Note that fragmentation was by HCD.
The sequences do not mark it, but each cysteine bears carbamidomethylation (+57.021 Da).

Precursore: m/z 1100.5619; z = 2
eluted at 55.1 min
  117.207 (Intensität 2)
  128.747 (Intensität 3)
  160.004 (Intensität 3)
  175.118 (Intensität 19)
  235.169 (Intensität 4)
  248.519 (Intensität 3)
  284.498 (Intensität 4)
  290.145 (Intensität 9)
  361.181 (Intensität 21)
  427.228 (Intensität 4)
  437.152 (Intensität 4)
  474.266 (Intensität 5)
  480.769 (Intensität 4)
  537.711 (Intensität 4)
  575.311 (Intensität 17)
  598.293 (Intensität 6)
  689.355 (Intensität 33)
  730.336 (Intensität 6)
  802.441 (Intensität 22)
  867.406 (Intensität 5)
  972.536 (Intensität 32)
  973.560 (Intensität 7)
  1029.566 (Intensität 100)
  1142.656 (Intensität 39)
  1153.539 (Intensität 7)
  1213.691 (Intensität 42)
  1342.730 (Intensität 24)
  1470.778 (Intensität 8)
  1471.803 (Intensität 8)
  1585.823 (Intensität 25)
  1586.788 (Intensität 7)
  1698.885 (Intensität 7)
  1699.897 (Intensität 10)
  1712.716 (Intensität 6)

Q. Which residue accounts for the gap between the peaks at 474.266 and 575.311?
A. Subtraction gives 101.045, which matches the residue mass of threonine (T) (101.048).

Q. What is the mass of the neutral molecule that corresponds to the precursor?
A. A neutral mass of 2199.109 Da follows from (m/z − 1.00728) × 2.

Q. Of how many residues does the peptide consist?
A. The peptide has 22 residues.

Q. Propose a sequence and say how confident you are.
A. TSGQGALDQEALGGLLNTLADR (prob. 99%)

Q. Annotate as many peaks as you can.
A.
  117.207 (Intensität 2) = ?
  128.747 (Intensität 3) = ?
  160.004 (Intensität 3) = ?
  175.118 (Intensität 19) = y1
  235.169 (Intensität 4) = ?
  248.519 (Intensität 3) = ?
  284.498 (Intensität 4) = ?
  290.145 (Intensität 9) = y2
  361.181 (Intensität 21) = y3
  427.228 (Intensität 4) = ?
  437.152 (Intensität 4) = ?
  474.266 (Intensität 5) = y4
  480.769 (Intensität 4) = ?
  537.711 (Intensität 4) = ?
  575.311 (Intensität 17) = y5
  598.293 (Intensität 6) = ?
  689.355 (Intensität 33) = y6
  730.336 (Intensität 6) = b8
  802.441 (Intensität 22) = y7
  867.406 (Intensität 5) = ?
  972.536 (Intensität 32) = y9
  973.560 (Intensität 7) = ?
  1029.566 (Intensität 100) = y10
  1142.656 (Intensität 39) = y11
  1153.539 (Intensität 7) = b12-H2O
  1213.691 (Intensität 42) = y12
  1342.730 (Intensität 24) = y13
  1470.778 (Intensität 8) = y14
  1471.803 (Intensität 8) = ?
  1585.823 (Intensität 25) = y15
  1586.788 (Intensität 7) = ?
  1698.885 (Intensität 7) = y16
  1699.897 (Intensität 10) = y16 M+1
  1712.716 (Intensität 6) = ?

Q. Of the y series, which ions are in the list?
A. y1, y2, y3, y4, y5, y6, y7, y9, y10, y11, y12, y13, y14, y15 and y16.

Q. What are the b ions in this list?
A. b8.

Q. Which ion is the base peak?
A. The peak at m/z 1029.566 comes from y10, that is, the last 10 residues (GGLLNTLADR), charge 1+.

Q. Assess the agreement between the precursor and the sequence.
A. The calculated m/z comes out at 1100.5638, for an error of -1.8 ppm.